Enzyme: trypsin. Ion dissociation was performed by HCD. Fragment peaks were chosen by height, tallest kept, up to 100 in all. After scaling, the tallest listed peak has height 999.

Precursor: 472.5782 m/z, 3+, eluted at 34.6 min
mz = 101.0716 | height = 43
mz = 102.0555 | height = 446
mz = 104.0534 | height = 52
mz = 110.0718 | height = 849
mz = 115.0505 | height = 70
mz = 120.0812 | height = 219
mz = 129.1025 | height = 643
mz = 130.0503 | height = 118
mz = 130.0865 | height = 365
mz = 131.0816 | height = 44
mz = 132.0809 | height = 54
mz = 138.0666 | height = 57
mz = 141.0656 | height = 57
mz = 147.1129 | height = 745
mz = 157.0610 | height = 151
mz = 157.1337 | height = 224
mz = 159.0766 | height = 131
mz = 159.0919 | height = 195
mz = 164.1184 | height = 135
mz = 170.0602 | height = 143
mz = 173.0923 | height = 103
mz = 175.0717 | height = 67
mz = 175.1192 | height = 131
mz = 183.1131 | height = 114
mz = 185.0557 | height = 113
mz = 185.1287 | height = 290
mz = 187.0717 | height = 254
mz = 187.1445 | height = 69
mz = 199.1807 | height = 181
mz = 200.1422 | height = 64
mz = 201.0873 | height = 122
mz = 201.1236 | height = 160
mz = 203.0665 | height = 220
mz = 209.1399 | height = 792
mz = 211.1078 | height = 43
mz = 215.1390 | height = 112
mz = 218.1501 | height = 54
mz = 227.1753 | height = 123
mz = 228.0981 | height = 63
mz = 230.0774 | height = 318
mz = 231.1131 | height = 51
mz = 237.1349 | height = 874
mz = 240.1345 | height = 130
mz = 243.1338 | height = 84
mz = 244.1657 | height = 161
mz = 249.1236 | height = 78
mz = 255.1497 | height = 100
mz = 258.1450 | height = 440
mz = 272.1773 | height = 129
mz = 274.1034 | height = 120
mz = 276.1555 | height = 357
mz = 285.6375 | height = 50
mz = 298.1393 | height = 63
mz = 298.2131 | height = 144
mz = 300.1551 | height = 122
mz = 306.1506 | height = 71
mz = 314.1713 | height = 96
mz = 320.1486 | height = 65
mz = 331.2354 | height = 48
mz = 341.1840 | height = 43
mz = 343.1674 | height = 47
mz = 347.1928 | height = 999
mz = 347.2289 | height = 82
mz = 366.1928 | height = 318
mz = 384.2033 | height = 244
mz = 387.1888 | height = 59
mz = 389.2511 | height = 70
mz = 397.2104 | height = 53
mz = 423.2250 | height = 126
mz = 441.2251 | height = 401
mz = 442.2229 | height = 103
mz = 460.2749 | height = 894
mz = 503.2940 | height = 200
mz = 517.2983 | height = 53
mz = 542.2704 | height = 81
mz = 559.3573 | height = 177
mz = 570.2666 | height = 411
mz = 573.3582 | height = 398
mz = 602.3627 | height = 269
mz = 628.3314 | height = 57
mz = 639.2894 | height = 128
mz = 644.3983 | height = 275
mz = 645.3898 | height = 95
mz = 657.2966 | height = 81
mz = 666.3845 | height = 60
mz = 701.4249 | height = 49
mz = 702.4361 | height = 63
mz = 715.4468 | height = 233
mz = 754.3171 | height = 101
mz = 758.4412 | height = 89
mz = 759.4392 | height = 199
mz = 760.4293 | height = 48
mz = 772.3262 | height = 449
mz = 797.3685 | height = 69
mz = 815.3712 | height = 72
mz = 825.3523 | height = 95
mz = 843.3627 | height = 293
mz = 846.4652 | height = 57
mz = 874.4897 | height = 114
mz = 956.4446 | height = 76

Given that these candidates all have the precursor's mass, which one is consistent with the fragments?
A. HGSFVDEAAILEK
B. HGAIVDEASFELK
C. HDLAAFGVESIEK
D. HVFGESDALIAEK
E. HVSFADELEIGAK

Which one? D, HVFGESDALIAEK.

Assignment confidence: very strong, 99%
Identified fragments: [(147.1129, "y1"), (276.1555, "y2"), (347.1928, "y3"), (460.2749, "y4"), (573.3582, "y5"), (644.3983, "y6"), (846.4652, "y8"), (237.1349, "b2"), (384.2033, "b3"), (441.2251, "b4"), (570.2666, "b5"), (285.6375, "b5²⁺"), (657.2966, "b6"), (772.3262, "b7"), (843.3627, "b8"), (956.4446, "b9"), (129.1025, "y1-H2O"), (130.0865, "y1-NH3"), (258.1450, "y2-H2O"), (366.1928, "b3-H2O"), (639.2894, "b6-H2O"), (320.1486, "b6-H2O²⁺"), (754.3171, "b7-H2O"), (825.3523, "b8-H2O"), (209.1399, "a2"), (542.2704, "a5"), (815.3712, "a8"), (157.1337, "int AL-CO"), (159.0766, "int GE-CO"), (173.0923, "int AE-CO"), (175.0717, "int SD-CO"), (185.0557, "int SD-H2O"), (185.1287, "int AL"), (187.0717, "int GE"), (199.1807, "int LI-CO"), (201.0873, "int AE"), (203.0665, "int SD"), (227.1753, "int LI"), (274.1034, "int GES"), (298.2131, "int ALI"), (300.1551, "int DAL"), (314.1713, "int IAE"), (387.1888, "int SDAL"), (102.0555, "E immonium"), (110.0718, "H immonium"), (120.0812, "F immonium")]